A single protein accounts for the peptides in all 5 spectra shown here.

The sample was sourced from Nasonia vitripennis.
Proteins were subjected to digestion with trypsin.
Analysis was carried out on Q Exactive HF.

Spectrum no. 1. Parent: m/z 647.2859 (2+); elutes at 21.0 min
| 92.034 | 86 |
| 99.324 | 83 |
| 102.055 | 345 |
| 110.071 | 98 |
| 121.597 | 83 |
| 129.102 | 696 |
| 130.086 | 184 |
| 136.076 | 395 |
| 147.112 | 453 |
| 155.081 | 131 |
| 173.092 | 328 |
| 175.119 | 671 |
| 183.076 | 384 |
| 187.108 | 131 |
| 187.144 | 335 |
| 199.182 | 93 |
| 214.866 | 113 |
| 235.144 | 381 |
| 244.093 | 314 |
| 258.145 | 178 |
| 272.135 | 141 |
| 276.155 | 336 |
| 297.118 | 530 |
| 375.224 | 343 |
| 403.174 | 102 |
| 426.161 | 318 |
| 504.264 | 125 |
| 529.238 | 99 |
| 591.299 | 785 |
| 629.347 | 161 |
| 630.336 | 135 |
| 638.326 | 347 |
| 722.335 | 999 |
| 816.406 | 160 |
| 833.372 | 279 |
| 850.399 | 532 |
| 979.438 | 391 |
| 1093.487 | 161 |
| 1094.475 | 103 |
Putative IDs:
- EANEQMSEVEK | 99%
Ion assignments: 147.112 (y1), 276.155 (y2), 375.224 (y3), 504.264 (y4), 591.299 (y5), 722.335 (y6), 850.399 (y7), 979.438 (y8), 1093.487 (y9), 129.102 (y1-18), 130.086 (y1-17), 258.145 (y2-18), 833.372 (y7-17), 183.076 (b2-18), 297.118 (b3-18), 426.161 (b4-18), 102.055 (a1), 173.092 (a2), 244.093 (internal NE)

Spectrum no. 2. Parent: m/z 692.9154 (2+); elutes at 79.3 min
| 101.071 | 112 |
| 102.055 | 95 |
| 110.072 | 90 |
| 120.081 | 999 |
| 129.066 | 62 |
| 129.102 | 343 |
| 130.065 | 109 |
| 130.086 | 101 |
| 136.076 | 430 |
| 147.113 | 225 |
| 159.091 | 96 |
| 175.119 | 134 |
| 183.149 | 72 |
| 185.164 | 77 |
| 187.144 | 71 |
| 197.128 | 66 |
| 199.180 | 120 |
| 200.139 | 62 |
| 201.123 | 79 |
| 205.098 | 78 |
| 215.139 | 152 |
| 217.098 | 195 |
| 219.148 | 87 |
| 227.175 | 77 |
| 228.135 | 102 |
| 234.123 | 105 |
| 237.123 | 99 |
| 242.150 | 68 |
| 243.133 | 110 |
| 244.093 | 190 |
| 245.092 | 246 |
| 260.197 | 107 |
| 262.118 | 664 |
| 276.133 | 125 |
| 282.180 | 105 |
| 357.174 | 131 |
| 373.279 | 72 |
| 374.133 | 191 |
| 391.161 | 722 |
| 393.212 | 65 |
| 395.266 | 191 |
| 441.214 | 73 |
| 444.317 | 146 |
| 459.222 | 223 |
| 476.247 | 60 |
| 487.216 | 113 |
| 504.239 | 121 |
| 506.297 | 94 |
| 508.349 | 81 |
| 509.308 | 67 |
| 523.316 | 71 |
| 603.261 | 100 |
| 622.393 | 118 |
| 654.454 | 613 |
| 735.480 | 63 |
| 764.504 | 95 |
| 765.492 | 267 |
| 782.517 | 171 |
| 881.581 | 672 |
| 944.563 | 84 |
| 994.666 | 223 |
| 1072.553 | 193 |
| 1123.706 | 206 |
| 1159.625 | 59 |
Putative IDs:
- FNEIVQPIALIK | 99%
Ion assignments: 147.113 (y1), 260.197 (y2), 373.279 (y3), 444.317 (y4), 654.454 (y6), 782.517 (y7), 881.581 (y8), 994.666 (y9), 1123.706 (y10), 262.118 (b2), 391.161 (b3), 504.239 (b4), 129.102 (y1-18), 130.086 (y1-17), 765.492 (y7-17), 245.092 (b2-17), 374.133 (b3-17), 487.216 (b4-17), 234.123 (a2), 476.247 (a4), 199.180 (internal LI-28), 200.139 (internal VQ-28), 215.139 (internal EI-28), 227.175 (internal LI), 228.135 (internal VQ), 243.133 (internal EI), 244.093 (internal NE), 282.180 (internal PIA), 357.174 (internal NEI), 395.266 (internal PIAL), 508.349 (internal PIALI), 101.071 (Q immonium), 102.055 (E immonium), 120.081 (F immonium)

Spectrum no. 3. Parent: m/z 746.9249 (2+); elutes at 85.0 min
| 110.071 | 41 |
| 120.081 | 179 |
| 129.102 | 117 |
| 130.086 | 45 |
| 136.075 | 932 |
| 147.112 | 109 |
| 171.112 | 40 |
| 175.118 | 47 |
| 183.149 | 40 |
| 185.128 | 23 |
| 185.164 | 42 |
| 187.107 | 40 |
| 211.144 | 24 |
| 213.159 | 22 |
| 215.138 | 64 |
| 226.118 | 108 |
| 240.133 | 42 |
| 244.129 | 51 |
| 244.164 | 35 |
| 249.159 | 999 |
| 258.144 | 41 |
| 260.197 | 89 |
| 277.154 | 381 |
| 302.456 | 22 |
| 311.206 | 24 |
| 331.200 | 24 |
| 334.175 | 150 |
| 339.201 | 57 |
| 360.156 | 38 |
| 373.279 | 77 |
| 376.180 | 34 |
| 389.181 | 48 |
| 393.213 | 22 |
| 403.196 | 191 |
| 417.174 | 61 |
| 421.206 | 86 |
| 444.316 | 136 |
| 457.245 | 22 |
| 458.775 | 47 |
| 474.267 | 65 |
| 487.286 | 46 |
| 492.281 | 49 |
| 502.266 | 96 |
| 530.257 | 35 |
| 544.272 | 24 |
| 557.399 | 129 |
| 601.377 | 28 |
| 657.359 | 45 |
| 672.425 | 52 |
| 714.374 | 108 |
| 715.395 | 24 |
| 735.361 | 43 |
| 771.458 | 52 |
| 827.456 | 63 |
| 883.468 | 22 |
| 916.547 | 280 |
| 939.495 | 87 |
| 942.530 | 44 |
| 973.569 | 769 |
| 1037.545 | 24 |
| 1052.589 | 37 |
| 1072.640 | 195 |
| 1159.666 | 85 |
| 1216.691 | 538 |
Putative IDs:
- YLGSVGPFDIALLK | 99%
Ion assignments: 147.112 (y1), 260.197 (y2), 373.279 (y3), 444.316 (y4), 557.399 (y5), 672.425 (y6), 916.547 (y8), 458.775 (y8^2), 973.569 (y9), 487.286 (y9^2), 1072.640 (y10), 1159.666 (y11), 1216.691 (y12), 277.154 (b2), 334.175 (b3), 421.206 (b4), 129.102 (y1-18), 130.086 (y1-17), 403.196 (b4-18), 502.266 (b5-18), 249.159 (a2), 393.213 (a4), 171.112 (internal LG), 185.128 (internal IA), 187.107 (internal SV), 226.118 (internal GSV-18), 240.133 (internal LGS-18), 244.129 (internal GSV), 258.144 (internal LGS), 360.156 (internal PFD), 417.174 (internal GPFD), 544.272 (internal PFDIA), 657.359 (internal PFDIAL), 120.081 (F immonium), 136.075 (Y immonium)

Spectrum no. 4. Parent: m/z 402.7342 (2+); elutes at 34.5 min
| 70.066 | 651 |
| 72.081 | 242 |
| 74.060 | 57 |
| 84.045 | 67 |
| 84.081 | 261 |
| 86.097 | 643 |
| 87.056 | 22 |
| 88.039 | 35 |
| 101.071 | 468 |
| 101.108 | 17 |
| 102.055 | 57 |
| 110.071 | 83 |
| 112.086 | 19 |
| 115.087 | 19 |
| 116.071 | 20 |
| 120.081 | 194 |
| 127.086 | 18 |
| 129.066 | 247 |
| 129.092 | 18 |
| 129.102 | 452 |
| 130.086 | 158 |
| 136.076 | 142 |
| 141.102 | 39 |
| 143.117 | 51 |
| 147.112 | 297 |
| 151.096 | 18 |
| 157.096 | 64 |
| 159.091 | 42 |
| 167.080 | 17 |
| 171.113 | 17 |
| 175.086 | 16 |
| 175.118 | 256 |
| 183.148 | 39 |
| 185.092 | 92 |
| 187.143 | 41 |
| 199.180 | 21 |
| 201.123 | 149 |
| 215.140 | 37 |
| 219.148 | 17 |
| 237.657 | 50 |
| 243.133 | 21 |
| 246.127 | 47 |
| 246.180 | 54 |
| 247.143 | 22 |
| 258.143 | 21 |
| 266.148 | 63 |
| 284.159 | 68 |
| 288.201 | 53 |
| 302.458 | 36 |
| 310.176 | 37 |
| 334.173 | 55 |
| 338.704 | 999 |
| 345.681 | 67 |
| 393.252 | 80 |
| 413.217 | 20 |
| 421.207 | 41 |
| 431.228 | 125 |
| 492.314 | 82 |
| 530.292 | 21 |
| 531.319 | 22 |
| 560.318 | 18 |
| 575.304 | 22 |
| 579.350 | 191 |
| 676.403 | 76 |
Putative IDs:
- GAPSVFVK | 99%
Ion assignments: 147.112 (y1), 246.180 (y2), 393.252 (y3), 492.314 (y4), 579.350 (y5), 676.403 (y6), 338.704 (y6^2), 129.066 (b2), 129.102 (y1-18), 130.086 (y1-17), 101.071 (a2), 157.096 (internal PS-28), 167.080 (internal PS-18), 185.092 (internal PS), 219.148 (internal VF-28), 247.143 (internal VF), 266.148 (internal PSV-18), 284.159 (internal PSV), 334.173 (internal SVF), 431.228 (internal PSVF), 530.292 (internal PSVFV), 70.066 (P immonium), 72.081 (V immonium), 84.081 (K-17 immonium), 101.108 (K immonium), 120.081 (F immonium)

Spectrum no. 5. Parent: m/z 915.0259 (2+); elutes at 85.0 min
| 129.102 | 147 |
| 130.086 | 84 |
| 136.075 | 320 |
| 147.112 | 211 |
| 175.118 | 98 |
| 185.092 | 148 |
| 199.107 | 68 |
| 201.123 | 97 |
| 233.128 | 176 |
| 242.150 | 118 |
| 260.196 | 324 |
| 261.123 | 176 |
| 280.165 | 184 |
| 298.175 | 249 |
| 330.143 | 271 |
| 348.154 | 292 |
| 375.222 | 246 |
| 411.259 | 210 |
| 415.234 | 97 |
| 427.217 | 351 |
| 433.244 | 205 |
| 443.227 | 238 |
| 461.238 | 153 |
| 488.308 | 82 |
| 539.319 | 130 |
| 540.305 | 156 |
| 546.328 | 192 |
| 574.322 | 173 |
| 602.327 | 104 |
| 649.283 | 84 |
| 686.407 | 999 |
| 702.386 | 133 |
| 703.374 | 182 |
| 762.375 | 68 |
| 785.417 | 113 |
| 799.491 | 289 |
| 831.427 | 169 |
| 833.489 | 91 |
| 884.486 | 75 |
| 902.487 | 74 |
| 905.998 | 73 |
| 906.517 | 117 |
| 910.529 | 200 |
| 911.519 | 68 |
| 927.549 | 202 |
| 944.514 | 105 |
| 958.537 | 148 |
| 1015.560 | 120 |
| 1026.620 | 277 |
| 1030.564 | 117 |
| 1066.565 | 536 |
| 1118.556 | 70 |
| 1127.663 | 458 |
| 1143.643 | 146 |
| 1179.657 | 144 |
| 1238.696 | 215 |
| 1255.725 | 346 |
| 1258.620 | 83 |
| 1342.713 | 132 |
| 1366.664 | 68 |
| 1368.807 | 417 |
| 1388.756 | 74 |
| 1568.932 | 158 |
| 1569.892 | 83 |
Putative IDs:
- YPSILQTVQLPTIDLK | 99%
Ion assignments: 147.112 (y1), 260.196 (y2), 375.222 (y3), 488.308 (y4), 686.407 (y6), 799.491 (y7), 927.549 (y8), 1026.620 (y9), 1127.663 (y10), 1255.725 (y11), 1368.807 (y12), 1568.932 (y14), 833.489 (y15^2), 261.123 (b2), 348.154 (b3), 461.238 (b4), 574.322 (b5), 702.386 (b6), 1030.564 (b9), 1143.643 (b10), 129.102 (y1-18), 130.086 (y1-17), 910.529 (y8-17), 1238.696 (y11-17), 330.143 (b3-18), 443.227 (b4-18), 785.417 (b7-18), 884.486 (b8-18), 233.128 (a2), 433.244 (a4), 546.328 (a5), 906.517 (precursor-17^2), 185.092 (internal PS), 199.107 (internal PT), 201.123 (internal SI), 242.150 (internal LQ), 280.165 (internal PSI-18), 298.175 (internal PSI), 411.259 (internal PSIL), 427.217 (internal PTID), 539.319 (internal PSILQ), 540.305 (internal PTIDL), 136.075 (Y immonium)

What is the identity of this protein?
chymotrypsin (100118930, A0A7M6UPA8).

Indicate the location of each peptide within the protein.
EANEQMSEVEK (101-111), YLGSVGPFDIALLK (118-131), FNEIVQPIALIK (138-149), YPSILQTVQLPTIDLK (174-189), GAPSVFVK (254-261).

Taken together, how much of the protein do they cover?
Together they cover 61 out of 287 residues (21%).